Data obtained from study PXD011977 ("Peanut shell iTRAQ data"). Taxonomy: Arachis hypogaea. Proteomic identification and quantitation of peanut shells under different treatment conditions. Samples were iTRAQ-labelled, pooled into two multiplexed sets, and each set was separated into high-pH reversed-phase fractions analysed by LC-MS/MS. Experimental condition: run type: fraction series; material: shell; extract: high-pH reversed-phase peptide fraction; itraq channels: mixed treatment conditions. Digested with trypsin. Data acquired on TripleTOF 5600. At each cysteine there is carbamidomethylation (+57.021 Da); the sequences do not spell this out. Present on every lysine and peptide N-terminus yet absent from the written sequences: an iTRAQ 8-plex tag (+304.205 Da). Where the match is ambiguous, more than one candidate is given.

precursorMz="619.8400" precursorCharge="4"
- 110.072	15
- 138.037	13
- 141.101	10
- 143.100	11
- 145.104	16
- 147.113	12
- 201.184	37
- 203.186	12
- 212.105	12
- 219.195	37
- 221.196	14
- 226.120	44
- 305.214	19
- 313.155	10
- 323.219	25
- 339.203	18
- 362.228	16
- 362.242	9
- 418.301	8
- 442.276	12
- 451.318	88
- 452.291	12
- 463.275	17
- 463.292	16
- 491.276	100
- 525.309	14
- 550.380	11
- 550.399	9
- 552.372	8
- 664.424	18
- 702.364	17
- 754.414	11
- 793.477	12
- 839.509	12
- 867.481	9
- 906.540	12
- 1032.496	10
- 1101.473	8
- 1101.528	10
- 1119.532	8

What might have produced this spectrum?
GEPNSNESPQLLLENVK
Certainty: confident, 99%

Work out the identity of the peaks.
- tag ion, 305.214
- int(PQL), 339.203
- b1, 362.228
- y1, 451.318
- a2, 463.275
- b2, 491.276
- y2, 550.380
- y3, 664.424
- b4, 702.364
- y4, 793.477
- y5, 906.540
- b7, 1032.496
- b8-H2O, 1101.528
- b8, 1119.532

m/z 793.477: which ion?
The ion observed at m/z 793.477 is y4. It represents the last 4 residues (ENVK), charge 1+.